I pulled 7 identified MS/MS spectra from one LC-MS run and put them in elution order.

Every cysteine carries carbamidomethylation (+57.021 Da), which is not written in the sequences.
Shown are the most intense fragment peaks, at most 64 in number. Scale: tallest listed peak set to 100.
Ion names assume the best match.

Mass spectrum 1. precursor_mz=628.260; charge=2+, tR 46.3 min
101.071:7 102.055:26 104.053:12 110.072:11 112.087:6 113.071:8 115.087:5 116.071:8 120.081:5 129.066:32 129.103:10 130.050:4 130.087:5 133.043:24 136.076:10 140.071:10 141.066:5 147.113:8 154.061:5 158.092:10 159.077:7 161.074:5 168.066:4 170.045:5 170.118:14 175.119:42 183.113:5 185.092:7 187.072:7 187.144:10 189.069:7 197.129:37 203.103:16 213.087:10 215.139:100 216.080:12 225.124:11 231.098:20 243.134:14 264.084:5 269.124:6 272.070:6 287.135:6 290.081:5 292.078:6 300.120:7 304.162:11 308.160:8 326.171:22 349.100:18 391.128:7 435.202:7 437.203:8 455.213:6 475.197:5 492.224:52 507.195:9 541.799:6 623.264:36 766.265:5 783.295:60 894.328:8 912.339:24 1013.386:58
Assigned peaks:
175.119 y1
304.162 y2
435.202 y3
492.224 y4
623.264 y5
783.295 y6
912.339 y7
1013.386 y8
507.195 y8²⁺
243.134 b2
158.092 y1-NH3
287.135 y2-NH3
475.197 y4-NH3
766.265 y6-NH3
894.328 y7-H2O
225.124 b2-H2O
326.171 b3-H2O
455.213 b4-H2O
102.055 a1
215.139 a2
161.074 internal-MG-CO
189.069 internal-MG
203.103 internal-TE-CO
213.087 internal-TE-H2O
231.098 internal-TE
264.084 internal-CM-CO
272.070 internal-EC-H2O
290.081 internal-EC
292.078 internal-CM
349.100 internal-CMG
391.128 internal-TEC
104.053 imm(M)
112.087 imm(R-NH3)
133.043 imm(C(cam))
Likeliest peptide: EITECMGMER [secure, 99%]

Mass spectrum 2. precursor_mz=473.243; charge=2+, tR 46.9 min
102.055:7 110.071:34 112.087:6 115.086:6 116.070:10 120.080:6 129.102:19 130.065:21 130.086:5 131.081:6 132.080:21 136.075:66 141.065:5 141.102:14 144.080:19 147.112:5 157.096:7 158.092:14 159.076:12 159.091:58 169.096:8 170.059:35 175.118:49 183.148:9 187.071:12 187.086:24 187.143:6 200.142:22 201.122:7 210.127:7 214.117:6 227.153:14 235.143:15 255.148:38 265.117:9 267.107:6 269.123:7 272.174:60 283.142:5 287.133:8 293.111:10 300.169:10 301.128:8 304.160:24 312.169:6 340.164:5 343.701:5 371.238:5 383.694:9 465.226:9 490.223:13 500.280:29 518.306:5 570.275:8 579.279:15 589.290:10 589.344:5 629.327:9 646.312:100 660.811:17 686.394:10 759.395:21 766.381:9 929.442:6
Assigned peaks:
175.118 y1
304.160 y2
490.223 y4
589.290 y5
646.312 y6
759.395 y7
300.169 b2
158.092 y1-NH3
287.133 y2-NH3
272.174 a2
214.117 internal-GVG
102.055 imm(E)
112.087 imm(R-NH3)
159.091 imm(W)
Likeliest peptide: WIGVGEER [secure, 99%]

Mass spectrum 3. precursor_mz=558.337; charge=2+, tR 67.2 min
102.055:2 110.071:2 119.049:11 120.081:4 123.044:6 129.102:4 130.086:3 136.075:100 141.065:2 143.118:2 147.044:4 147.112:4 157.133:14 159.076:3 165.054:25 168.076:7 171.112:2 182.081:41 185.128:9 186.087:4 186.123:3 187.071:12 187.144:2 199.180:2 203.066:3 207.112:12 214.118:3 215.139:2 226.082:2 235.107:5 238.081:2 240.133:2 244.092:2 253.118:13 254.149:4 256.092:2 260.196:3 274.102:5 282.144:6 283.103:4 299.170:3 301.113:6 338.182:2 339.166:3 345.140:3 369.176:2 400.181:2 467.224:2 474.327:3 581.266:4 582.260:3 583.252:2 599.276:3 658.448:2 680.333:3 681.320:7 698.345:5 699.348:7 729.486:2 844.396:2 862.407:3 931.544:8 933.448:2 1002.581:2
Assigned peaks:
147.112 y1
260.196 y2
474.327 y4
658.448 y6
729.486 y7
931.544 y9
1002.581 y10
185.128 b2
129.102 y1-H2O
130.086 y1-NH3
254.149 b3-H2O
369.176 b4-H2O
157.133 a2
Likeliest peptide: LASDAAITILK [probable, 90%]

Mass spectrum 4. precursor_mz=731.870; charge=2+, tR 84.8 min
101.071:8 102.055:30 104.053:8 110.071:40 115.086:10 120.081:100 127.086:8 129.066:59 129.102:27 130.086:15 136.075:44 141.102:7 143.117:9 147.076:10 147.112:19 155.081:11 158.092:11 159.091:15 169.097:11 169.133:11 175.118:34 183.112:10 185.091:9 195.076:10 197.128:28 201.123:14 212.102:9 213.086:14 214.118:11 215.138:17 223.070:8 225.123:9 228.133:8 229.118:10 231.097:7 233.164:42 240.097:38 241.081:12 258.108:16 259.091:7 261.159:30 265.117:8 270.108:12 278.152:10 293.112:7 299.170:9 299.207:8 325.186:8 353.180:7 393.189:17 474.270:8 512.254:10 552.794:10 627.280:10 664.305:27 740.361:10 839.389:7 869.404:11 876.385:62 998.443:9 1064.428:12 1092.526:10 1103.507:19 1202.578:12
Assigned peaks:
175.118 y1
393.189 y3
664.305 y6
876.385 y8
1103.507 y11
1202.578 y12
261.159 b2
474.270 b5
158.092 y1-NH3
233.164 a2
214.118 internal-VGG
228.133 internal-GGL
270.108 internal-PDG
325.186 internal-GGLP
104.053 imm(M)
120.081 imm(F)
Likeliest peptide: LFVGGLPDGVDSMR [secure, 99%]
Likely interfering peptide: EQISEHNEDLEELDSFMK, 3+, precursor 731.66. Ions: y1 147.112, b2 258.108, y2 278.152, y4 512.254, y5 627.280, y6 740.361, y7 869.404, y8 998.443

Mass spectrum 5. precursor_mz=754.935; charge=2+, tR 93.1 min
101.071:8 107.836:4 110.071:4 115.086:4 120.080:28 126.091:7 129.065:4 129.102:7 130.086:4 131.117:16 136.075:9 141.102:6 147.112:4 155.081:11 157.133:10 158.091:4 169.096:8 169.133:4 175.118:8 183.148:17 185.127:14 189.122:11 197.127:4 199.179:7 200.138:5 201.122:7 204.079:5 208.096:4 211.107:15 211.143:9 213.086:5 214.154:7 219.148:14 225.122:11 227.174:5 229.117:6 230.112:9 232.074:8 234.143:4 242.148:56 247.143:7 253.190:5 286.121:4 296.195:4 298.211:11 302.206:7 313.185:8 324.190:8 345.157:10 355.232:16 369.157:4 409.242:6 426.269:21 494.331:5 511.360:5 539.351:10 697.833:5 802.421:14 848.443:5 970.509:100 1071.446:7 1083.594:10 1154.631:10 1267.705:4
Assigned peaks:
175.118 y1
802.421 y7
970.509 y9
1083.594 y10
1154.631 y11
1267.705 y12
242.148 b2
355.232 b3
426.269 b4
539.351 b5
158.091 y1-NH3
225.122 b2-NH3
409.242 b4-NH3
214.154 a2
511.360 a5
141.102 internal-PA-CO
155.081 internal-PG
157.133 internal-IA-CO
169.096 internal-PA
183.148 internal-LP-CO
185.127 internal-IA
211.143 internal-LP
230.112 internal-TQ
286.121 internal-PGM
298.211 internal-IAL
313.185 internal-QIA
101.071 imm(Q)
Likeliest peptide: LQIALPAPGMTQLR [probable, 90%]

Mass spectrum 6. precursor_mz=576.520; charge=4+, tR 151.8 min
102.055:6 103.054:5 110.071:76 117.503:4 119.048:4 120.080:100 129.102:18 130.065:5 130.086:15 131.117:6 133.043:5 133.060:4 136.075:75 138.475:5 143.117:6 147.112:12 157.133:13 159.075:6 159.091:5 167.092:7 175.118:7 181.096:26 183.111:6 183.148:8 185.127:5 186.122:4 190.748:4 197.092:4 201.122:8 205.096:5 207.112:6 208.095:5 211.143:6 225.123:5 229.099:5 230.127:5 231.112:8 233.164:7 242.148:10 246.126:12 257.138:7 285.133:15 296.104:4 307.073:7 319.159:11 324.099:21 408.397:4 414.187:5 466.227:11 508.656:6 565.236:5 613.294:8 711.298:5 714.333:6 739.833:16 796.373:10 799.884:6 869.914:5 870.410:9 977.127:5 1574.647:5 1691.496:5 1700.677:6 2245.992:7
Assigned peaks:
147.112 y1
319.159 y3
466.227 y4
613.294 y5
739.833 y12²⁺
796.373 y13²⁺
869.914 y14²⁺
324.099 b2
565.236 b4
129.102 y1-H2O
130.086 y1-NH3
296.104 a2
205.096 internal-FG
242.148 internal-LQ
257.138 internal-FH-CO
285.133 internal-FH
110.071 imm(H)
120.080 imm(F)
133.043 imm(C(cam))
136.075 imm(Y)
870.410 y14²⁺ 13C
Likeliest peptide: YCLQFLDDFHTIHFFGDK [probable, 90%]

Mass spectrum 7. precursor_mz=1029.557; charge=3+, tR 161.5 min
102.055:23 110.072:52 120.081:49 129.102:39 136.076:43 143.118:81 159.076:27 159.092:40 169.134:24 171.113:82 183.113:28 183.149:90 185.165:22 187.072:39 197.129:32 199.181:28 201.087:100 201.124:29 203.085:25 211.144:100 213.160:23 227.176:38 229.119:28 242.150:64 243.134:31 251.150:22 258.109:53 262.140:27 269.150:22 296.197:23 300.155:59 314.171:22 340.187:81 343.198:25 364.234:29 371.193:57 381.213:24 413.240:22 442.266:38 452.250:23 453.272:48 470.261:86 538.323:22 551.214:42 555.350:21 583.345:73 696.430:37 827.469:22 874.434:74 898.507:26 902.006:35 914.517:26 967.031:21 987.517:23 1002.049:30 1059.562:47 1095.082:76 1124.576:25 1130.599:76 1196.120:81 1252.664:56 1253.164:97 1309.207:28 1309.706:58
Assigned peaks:
262.140 y2
551.214 y4
874.434 y7
987.517 y8
1124.576 y9
902.006 y15²⁺
1002.049 y17²⁺
1059.562 y18²⁺
1095.082 y19²⁺
1130.599 y20²⁺
1196.120 y21²⁺
1252.664 y22²⁺
1309.207 y23²⁺
171.113 b2
242.150 b3
371.193 b4
470.261 b5
583.345 b6
696.430 b7
827.469 b8
898.507 b9
129.102 y1-H2O
452.250 b5-H2O
143.118 a2
343.198 a4
442.266 a5
555.350 a6
159.076 internal-AD-CO
183.149 internal-PL-CO
185.165 internal-VI-CO
187.072 internal-AD
199.181 internal-II-CO
201.087 internal-AE
201.124 internal-EV-CO
203.085 internal-MA
211.144 internal-PL
213.160 internal-VI
227.176 internal-II
229.119 internal-EV
243.134 internal-LE
251.150 internal-LH
258.109 internal-AAD
300.155 internal-AEV
314.171 internal-LAE
340.187 internal-EPL
364.234 internal-ILH
413.240 internal-LAEV
453.272 internal-PLEI
102.055 imm(E)
110.072 imm(H)
1253.164 y22²⁺ 13C
1309.706 y23²⁺ 13C
Likeliest peptide: GLAEVIIMAADAEPLEIILHLPLLCEDK [secure, 99%]

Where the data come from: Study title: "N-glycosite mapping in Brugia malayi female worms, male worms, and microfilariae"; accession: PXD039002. Source organism: Brugia malayi. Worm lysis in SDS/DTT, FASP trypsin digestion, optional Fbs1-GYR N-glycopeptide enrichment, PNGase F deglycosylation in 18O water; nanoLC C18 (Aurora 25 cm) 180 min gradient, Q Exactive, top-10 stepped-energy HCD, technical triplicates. Conditions of this sample: material: microfilariae; time: microfilariae; treatment: PNGase F deglycosylation in 18O water; extract: total tryptic peptides (no enrichment). The digestion used trypsin. Measured on Q Exactive (HCD).